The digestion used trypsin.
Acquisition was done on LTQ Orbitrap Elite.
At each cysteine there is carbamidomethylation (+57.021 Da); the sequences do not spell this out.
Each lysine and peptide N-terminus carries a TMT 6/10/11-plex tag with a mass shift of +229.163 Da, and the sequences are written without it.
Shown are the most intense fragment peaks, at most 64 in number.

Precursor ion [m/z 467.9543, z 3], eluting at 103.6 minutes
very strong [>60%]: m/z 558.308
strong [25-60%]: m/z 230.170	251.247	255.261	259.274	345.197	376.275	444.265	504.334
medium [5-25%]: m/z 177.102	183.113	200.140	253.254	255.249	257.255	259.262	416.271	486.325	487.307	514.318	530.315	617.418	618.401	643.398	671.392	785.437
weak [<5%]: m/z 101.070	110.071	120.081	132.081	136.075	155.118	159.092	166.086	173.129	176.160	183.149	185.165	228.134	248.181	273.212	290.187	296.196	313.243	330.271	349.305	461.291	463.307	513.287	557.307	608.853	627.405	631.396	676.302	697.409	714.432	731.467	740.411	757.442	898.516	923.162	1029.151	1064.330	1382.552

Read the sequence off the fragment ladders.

Precursor record: m/z 467.9543 | charge 3+ | neutral mass 1400.841 Da.

y-ion ladder, read starting at the C-terminus, from H2O plus a proton (19.018):
y1 376.275: +357.257 = K(+229.16)
y2 504.334: +128.059 = Q
y3 617.418: +113.084 = L/I
y4 731.467: +114.049 = N
The gap from the last y ion to the whole peptide (MH+) is 670.38, which corresponds to an unread stretch

b series read N-terminus first; origin at a proton (1.007):
b1 345.197: +344.190 = D with the terminal +229.16
b2 444.265: +99.068 = V
b3 558.308: +114.043 = N
b4 671.392: +113.084 = L/I
b5 785.437: +114.045 = N
b6 898.516: +113.079 = L/I
Mass difference, last b ion to MH+ minus H2O: 485.32 = possibly K(+229.16) + Q (order not shown)

The match is the peptide DVNLNIQK. Its calculated mass is 1400.839 Da. The ladders do not distinguish L from I.

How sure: 99%
Peak identities:
558.308,b3
376.275,y1
504.334,y2
444.265,b2
345.197,b1
230.170,cleaved tag
671.392,b4
785.437,b5
487.307,y2-NH3
416.271,a2
643.398,a4
530.315,a3
617.418,y3
486.325,y2-H2O
200.140,int. NL-CO
757.442,a5
731.467,y4
228.134,int. NL
714.432,y4-NH3
101.070,imm. Q
898.516,b6